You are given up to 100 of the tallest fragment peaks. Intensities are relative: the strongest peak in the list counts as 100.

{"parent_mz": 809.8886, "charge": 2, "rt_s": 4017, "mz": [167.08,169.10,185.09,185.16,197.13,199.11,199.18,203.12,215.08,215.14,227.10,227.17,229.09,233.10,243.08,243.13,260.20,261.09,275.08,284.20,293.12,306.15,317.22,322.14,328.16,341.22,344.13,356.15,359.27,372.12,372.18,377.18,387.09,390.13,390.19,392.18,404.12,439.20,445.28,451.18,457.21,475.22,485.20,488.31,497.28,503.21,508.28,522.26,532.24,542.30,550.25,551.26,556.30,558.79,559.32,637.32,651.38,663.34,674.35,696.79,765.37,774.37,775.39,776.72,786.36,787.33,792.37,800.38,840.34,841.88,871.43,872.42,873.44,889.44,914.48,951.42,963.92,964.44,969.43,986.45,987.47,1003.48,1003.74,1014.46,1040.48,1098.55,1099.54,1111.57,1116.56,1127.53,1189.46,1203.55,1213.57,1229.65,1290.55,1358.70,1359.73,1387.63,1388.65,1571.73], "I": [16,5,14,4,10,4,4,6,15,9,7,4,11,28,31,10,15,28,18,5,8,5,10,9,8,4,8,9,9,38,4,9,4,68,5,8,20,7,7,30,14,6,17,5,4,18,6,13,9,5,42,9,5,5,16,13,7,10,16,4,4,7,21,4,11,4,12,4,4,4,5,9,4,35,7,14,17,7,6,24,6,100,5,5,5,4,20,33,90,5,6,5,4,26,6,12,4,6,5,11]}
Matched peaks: internal-IL-CO = 199.18; internal-EI-CO = 215.14; internal-IL = 227.17; internal-NN = 229.09; a2+ = 233.10; b2-H2O+ = 243.08; internal-EI = 243.13; y2+ = 260.20; b2+ = 261.09; y3+ = 317.22; internal-ILN = 341.22; b3-H2O+ = 372.12; b3+ = 390.13; y4+ = 445.28; a4+ = 475.22; b4-H2O+ = 485.20; b4+ = 503.21; y5-NH3+ = 542.30; y10++ = 558.79; y5+ = 559.32; y6+ = 674.35; y7+ = 775.39; y8-H2O+ = 871.43; y8-NH3+ = 872.42; y8+ = 889.44; y9-NH3+ = 986.45; y9+ = 1003.48; y10-H2O+ = 1098.55; y10-NH3+ = 1099.54; y10+ = 1116.56; y11+ = 1229.65; y12+ = 1358.70
Plausible peptides:
  EMEILNNTDNQGIK	99%
Modifications: none
Calculated mass: 1617.7668 Da
Precursor mass error: -2.6 ppm
Share of listed intensity explained: 54%
Bond coverage: 11 of 13
Residues whose order the peaks leave open: E1-M2, I13-K14

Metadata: Organism: Cricetulus griseus. The sample: strain: CHO-K1 (monoclonal antibody producing); material: cells; medium: SFM-II; treatment: 37 °C (no shift). Cleavage enzyme: trypsin. Instrument: Orbitrap Eclipse (fragmentation by HCD).